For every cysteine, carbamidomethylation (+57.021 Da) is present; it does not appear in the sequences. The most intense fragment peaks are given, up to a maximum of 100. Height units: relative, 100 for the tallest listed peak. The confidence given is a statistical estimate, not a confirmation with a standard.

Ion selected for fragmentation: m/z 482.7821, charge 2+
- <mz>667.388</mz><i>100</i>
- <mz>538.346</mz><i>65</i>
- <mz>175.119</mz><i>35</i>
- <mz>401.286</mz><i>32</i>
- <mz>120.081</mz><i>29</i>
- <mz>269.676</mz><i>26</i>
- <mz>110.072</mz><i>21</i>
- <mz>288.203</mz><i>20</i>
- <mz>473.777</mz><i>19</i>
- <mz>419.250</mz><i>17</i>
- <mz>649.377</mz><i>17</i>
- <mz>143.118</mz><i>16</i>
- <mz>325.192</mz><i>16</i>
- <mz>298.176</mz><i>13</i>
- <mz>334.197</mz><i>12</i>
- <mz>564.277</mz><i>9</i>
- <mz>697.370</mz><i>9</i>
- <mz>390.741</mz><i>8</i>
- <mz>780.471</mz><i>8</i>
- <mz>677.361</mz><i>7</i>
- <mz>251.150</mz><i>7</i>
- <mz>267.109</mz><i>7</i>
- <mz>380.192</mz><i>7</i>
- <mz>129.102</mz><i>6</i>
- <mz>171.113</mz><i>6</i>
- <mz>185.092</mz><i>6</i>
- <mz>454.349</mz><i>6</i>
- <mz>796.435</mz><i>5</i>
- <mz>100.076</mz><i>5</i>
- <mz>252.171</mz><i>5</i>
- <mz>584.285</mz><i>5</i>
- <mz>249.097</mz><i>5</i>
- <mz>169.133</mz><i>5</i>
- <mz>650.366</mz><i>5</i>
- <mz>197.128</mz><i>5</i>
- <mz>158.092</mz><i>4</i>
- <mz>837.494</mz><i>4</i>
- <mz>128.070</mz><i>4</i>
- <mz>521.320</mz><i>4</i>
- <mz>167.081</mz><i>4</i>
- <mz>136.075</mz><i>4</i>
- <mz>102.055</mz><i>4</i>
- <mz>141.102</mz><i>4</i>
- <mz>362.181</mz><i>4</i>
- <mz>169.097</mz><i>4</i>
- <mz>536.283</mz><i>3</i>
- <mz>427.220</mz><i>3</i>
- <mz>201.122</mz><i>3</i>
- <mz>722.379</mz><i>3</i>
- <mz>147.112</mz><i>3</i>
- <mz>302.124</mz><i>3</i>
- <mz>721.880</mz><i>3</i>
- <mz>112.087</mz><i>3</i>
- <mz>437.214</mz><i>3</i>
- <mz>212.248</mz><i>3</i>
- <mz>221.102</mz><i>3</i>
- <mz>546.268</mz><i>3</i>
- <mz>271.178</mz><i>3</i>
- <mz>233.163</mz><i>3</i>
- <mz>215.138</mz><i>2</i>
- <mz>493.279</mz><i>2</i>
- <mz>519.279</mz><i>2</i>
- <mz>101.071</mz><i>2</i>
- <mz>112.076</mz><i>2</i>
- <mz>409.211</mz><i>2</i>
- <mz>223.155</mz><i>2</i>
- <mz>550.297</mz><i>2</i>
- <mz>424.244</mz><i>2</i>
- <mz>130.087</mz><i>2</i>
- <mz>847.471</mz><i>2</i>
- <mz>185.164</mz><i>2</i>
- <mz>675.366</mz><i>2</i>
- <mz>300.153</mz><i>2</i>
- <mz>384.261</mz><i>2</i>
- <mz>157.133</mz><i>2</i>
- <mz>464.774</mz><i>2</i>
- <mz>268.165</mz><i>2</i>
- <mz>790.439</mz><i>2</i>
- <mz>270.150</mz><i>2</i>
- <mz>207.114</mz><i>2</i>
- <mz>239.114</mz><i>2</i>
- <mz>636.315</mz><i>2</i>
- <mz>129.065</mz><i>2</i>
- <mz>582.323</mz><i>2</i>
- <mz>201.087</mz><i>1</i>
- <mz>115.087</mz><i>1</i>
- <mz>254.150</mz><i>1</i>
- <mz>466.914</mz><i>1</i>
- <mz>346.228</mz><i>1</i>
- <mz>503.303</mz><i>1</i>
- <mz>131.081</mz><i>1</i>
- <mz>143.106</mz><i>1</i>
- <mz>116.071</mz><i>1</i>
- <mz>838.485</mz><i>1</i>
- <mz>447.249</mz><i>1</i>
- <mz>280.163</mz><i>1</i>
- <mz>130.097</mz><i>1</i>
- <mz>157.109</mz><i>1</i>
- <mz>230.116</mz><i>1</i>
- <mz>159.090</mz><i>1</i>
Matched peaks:
  100.076 a1+
  102.055 E immonium
  110.072 H immonium
  112.087 R-NH3 immonium
  128.070 b1+
  143.118 int(GI-CO)
  157.109 y1-H2O+
  158.092 y1-NH3+
  167.081 b2-H2O+
  171.113 int(GI)
  175.119 y1+
  185.092 b2+
  223.155 int(HL-CO)
  239.114 int(EH-CO)
  249.097 int(EH-H2O)
  251.150 int(HL)
  267.109 int(EH)
  269.676 y4++
  271.178 y2-NH3+
  280.163 b3-H2O+
  288.203 y2+
  298.176 b3+
  300.153 int(GIE)
  325.192 y5-H2O++
  334.197 y5++
  362.181 int(IEH-H2O)
  380.192 int(IEH)
  384.261 y3-NH3+
  390.741 y6++
  401.286 y3+
  409.211 b4-H2O+
  419.250 y7++
  427.220 b4+
  437.214 int(GIEH)
  473.777 precursor-H2O++
  493.279 int(IEHL)
  521.320 y4-NH3+
  536.283 a5+
  538.346 y4+
  546.268 b5-H2O+
  564.277 b5+
  649.377 y5-H2O+
  650.366 y5-NH3+
  667.388 y5+
  677.361 b6+
  780.471 y6+
  790.439 b7+
  837.494 y7+
Interpretation: [+27.9949]-VGIEHLLR, probability 0.90
Chemical formula: C43H73N13O12
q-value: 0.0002

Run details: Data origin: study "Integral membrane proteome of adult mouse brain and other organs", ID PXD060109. Species: Mus musculus. Experimental condition: genotype: wild type; material: skeletal muscle; extract: integral membrane fraction (carbonate-extracted); time: adult. The proteins had been digested by trypsin.